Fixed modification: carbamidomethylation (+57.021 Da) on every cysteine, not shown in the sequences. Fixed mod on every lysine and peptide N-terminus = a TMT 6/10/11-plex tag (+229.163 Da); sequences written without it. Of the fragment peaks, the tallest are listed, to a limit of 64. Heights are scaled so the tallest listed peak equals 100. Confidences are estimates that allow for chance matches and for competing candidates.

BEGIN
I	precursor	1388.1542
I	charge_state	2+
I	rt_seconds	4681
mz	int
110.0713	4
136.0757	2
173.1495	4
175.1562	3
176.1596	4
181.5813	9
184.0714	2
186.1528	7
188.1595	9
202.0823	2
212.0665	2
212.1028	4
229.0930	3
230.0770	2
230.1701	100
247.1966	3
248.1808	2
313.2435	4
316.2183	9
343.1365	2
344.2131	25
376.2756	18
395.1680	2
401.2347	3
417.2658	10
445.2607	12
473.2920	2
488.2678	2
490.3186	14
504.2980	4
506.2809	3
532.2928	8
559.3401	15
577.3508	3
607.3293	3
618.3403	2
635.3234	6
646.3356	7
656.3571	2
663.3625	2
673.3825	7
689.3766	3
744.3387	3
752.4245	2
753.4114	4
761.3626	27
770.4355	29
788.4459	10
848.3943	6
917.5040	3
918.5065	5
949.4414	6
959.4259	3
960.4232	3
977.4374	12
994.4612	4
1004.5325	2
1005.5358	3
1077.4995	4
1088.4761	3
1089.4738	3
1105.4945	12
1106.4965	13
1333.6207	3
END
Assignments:
- 230.1701: intact tag
- 770.4355: y5-H3PO4
- 761.3626: b5
- 344.2131: b1
- 376.2756: y1
- 559.3401: y3-H3PO4
- 490.3186: y2
- 1106.4965: b8 M+1
- 977.4374: b7
- 1105.4945: b8
- 445.2607: b2
- 417.2658: a2
- 316.2183: a1
- 532.2928: b3
- 673.3825: y4-H3PO4
- 646.3356: b4
- 848.3943: b6
- 949.4414: a7
- 212.1028: int PN
- 1077.4995: a8
- 504.2980: a3
- 1089.4738: b8-NH3 M+1
- 744.3387: b5-NH3
- 1088.4761: b8-NH3
- 229.0930: int NN
- 1005.5358: y7-H3PO4 M+1
- 959.4259: b7-H2O
- 917.5040: y6-H3PO4
- 1004.5325: y7-H3PO4
- 184.0714: int SN-H2O
- 473.2920: y2-NH3
- 230.0770: int ND
- 202.0823: int SN
- 343.1365: int NNN
- 618.3403: a4
Best hit: NTSNDSEQINNNLSFPNS[+79.9663]NK
Estimated confidence: 0.65
Other contenders: NTSNDSEQINNNLS[+79.9663]FPNSNK, 0.35
The site of the modification is ambiguous.
Protein: Uncharacterized protein (PF3D7_0822900, Q8IB63) | Protein positions: 1015-1034 | Taxon: Plasmodium falciparum

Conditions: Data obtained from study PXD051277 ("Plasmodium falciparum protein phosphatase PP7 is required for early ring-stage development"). The analysed material came from Plasmodium falciparum 3D7. The study examines the role of the calcium-dependent phosphatase PP7 in asexual blood-stage Plasmodium falciparum using a rapamycin-inducible DiCre gene disruption line. Schizonts from vehicle (DMSO) and rapamycin-treated PP7-HA:loxP parasites (five replicates each) were pooled into one TMT10plex set for phosphoproteomics, so each run mixes both conditions. Experimental condition: strain: 3D7 DiCre PP7-HA:loxP; material: schizonts (saponin-lysed parasite pellet); medium: RPMI 1640 with Albumax II in human erythrocytes; extract: SMOAC phosphopeptide enrichment, basic reversed-phase fractionation; tmt channels: vehicle (DMSO) vs rapamycin-induced PP7 disruption, 5 each; fraction: fraction 4. The enzyme used for digestion was trypsin. Peptides were fragmented with HCD and the spectra were recorded on Orbitrap Eclipse.